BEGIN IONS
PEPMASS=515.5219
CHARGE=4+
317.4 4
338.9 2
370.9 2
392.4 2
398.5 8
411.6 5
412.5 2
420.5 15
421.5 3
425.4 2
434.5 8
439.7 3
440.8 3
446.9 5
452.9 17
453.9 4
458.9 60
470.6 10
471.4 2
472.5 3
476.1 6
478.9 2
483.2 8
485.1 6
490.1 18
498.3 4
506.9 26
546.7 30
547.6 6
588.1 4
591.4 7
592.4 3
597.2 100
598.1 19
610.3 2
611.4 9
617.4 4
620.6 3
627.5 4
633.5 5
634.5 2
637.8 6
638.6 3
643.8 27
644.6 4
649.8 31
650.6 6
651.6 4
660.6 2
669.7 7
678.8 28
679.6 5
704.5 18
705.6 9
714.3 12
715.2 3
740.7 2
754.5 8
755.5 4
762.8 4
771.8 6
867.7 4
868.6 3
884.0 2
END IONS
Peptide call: IPHGLDAYTLTHLGEFFK 99%
Elemental formula: C98H143N23O26
Precursor mass error: +0.5 ppm
Intensity explained: 42%
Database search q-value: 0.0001
Order taken from the database: P2-D6, L10-K18
Marked peaks: 398.5 [y10 3+]; 434.5 [b8 2+]; 452.9 [y11 3+]; 546.7 [y9 2+]; 597.2 [y10 2+]; 649.8 [y17 3+]; 678.8 [y11 2+]; 704.5 [b7]; 705.6 [b7 13C]; 714.3 [y12 2+]

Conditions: The biological material was derived from Selaginella moellendorffii. Sample details: run type: fraction series; material: green tissue; extract: native protein extract, size exclusion chromatography; fraction: SEC fraction 26. The sample was digested using trypsin. Source instrument: Orbitrap Fusion Lumos. Low-resolution MS/MS; allow 0.5 m/z on fragment masses.